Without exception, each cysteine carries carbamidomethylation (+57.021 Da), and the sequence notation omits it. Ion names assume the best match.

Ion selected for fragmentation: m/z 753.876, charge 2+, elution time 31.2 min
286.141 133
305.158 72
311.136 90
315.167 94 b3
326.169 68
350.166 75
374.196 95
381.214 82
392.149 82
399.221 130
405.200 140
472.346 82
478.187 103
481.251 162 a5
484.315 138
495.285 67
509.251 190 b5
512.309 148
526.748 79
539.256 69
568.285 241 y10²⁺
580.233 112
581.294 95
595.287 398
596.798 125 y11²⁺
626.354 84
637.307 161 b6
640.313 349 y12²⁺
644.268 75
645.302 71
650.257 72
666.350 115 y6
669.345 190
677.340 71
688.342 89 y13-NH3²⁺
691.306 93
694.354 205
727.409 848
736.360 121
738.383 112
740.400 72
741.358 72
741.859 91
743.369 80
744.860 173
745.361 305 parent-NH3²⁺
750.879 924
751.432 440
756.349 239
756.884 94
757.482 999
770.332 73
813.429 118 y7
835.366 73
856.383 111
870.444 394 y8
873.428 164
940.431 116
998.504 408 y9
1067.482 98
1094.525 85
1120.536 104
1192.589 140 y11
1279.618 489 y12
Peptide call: NISGHQGFFLSGSR, very high
PTMs: none
Calculated mass: 1505.7375 Da
Share of listed intensity explained: 29%
Backbone bonds with an ion: 7 of 13
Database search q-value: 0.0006
Order not fixed by the main ion series: N1-I2, F9-R14

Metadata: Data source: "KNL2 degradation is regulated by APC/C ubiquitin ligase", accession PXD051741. The sample material stems from Arabidopsis thaliana. Conditions of this sample: extract: IgG bead affinity purification, in-gel tryptic digest. Protease used: trypsin. MS instrument: maXis.